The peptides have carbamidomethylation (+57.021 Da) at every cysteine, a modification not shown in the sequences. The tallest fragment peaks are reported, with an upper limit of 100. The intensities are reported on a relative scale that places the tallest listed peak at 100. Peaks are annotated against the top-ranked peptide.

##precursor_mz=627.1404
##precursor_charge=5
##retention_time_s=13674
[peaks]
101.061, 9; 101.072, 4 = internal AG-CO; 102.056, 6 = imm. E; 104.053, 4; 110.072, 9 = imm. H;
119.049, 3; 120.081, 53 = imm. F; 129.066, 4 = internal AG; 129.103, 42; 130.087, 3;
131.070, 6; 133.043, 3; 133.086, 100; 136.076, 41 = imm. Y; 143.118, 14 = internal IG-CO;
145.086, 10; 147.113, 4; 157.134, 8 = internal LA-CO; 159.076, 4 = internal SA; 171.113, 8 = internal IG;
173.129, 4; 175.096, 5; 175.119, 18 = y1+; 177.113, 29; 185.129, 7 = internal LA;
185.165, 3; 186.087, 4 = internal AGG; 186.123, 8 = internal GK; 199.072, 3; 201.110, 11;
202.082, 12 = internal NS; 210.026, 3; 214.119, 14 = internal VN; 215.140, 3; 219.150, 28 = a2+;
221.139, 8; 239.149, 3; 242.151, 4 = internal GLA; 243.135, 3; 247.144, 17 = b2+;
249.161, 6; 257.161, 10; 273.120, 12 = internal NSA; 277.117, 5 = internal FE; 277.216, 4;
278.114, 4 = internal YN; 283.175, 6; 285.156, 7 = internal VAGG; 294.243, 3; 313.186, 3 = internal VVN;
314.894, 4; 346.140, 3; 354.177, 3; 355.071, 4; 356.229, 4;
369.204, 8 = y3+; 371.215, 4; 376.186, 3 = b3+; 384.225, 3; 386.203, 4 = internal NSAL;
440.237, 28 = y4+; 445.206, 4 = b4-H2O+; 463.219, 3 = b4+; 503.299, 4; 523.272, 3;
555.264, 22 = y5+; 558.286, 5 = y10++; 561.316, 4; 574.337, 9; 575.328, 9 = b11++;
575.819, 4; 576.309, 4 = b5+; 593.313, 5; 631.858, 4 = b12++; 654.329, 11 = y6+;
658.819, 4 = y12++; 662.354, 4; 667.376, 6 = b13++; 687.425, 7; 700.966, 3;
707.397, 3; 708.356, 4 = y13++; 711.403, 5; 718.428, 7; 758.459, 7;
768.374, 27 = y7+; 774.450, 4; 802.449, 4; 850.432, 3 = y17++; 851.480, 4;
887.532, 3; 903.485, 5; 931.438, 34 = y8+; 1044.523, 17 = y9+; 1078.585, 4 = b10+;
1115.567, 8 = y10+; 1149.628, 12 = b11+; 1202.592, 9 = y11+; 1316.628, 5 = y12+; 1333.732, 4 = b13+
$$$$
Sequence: VFESIGKFGLALAVAGGVVNSALYNVDAGHR (firm)
Theoretical neutral mass: 3130.6564 Da; Intensity explained: 57%; Backbone bonds with an ion: 21 of 30; Species: Homo sapiens

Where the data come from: The analysed material came from Homo sapiens. Experimental condition: material: peripheral blood mononuclear cells; treatment: inflammatory stimulation; extract: nuclear proteins; method: Q Exactive LC-MS/MS. Proteolytic enzyme: trypsin. Peptides were fragmented with HCD.